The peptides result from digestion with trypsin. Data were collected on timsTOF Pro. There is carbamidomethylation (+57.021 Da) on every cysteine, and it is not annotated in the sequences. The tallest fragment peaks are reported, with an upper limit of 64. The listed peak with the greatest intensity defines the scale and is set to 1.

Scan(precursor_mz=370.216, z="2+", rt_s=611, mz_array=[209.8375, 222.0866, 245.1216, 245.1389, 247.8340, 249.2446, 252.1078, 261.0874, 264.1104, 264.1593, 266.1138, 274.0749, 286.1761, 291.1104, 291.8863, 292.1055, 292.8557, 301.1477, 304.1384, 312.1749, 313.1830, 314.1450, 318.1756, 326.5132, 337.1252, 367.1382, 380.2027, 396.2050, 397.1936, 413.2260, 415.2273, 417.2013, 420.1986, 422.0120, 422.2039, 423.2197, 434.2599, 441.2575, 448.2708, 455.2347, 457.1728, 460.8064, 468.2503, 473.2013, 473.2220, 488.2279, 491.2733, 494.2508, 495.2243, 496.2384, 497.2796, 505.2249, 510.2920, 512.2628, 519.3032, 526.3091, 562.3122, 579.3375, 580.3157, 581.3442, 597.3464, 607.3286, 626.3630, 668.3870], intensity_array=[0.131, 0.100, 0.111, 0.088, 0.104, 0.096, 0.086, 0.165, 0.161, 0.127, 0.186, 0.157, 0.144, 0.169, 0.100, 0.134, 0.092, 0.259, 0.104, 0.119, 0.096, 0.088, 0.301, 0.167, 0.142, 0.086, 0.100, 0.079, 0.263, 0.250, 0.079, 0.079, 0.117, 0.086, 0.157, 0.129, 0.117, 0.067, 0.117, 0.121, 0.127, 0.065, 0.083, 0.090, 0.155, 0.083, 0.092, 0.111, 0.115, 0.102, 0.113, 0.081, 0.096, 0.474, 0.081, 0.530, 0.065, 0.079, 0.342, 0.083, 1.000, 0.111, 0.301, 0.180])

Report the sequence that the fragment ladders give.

Precursor at m/z 370.216 and 2+, hence neutral mass 738.417 Da.

The y-ion series, read from the C-terminus, with a start of 19.018 (water plus a proton):
y2 312.1749: +293.1571 = a gap that may be H + R (this step gives no order)
y3 413.2260: +101.0511 = T
y4 526.3091: +113.0831 = L/I
y5 597.3464: +71.0373 = A
y6 668.3870: +71.0406 = A
End of the y ladder to MH+: 71.04 = A

Partial sequence: AAALT[293.1571]. Mass does not tell L from I, so L stands for either.

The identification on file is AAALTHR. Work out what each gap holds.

- HR: calculated 293.160, observed 293.1571
Its calculated mass is 738.414 Da, and the precursor gives 738.417.

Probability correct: 99%
Fragment matches:
| m/z | ion |
|---|---|
| 312.1749 | y2 |
| 413.2260 | y3 |
| 526.3091 | y4 |
| 597.3464 | y5 |
| 668.3870 | y6 |
| 579.3375 | y5-H2O |
| 580.3157 | y5-NH3 |
| 286.1761 | ALT internal |